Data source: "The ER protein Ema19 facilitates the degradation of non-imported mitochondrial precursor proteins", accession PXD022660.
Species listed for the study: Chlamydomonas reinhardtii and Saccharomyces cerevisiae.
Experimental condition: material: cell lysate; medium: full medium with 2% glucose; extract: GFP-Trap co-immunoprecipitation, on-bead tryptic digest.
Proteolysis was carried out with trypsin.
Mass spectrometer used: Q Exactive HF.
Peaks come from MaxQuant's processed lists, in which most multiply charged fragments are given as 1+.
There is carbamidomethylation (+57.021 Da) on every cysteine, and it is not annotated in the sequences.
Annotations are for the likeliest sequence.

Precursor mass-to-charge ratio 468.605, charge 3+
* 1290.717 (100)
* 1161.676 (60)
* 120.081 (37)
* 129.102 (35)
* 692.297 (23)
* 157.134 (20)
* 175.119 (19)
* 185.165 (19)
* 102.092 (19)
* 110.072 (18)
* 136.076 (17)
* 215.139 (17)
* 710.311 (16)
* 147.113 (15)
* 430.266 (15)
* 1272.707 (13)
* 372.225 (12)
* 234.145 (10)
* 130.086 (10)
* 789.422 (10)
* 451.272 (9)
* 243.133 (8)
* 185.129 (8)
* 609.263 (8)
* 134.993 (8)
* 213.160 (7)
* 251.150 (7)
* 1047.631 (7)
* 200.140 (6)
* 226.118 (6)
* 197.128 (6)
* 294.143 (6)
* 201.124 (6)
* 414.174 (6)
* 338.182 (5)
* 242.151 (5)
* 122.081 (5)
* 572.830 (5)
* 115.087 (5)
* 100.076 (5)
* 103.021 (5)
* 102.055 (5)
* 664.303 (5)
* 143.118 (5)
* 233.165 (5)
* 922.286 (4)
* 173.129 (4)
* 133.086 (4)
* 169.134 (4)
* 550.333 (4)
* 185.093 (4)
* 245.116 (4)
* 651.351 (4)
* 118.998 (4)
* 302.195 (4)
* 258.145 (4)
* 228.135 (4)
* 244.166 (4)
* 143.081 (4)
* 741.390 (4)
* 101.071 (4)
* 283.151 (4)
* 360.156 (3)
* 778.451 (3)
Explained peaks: 175.119 (y_1 +R) | 338.182 (y_2 +Y) | 451.272 (y_3 +L) | 550.333 (y_4 +V) | 778.451 (y_6 +DL) | 1047.631 (y_8 +IR) | 1161.676 (y_9 +N) | 1290.717 (y_10 +E) | 243.133 (b_2 +IE) | 741.390 (b_6) | 572.830 (y_9-NH3 2+) | 1272.707 (y_10-H2O) | 215.139 (a_2) | 102.055 (imm. E) | 136.076 (imm. Y)
ID: IENIRDLVLYR, 99%
Formula: C63H106N18O18; Calculated mass: 1402.7932 Da; Matched intensity: 39%; Bond coverage: 9 of 10; Protein: Uncharacterized GTP-binding protein YGR210C (YGR210C, P42942); Taxon: Saccharomyces cerevisiae; Residues the ladder does not order: I4-R5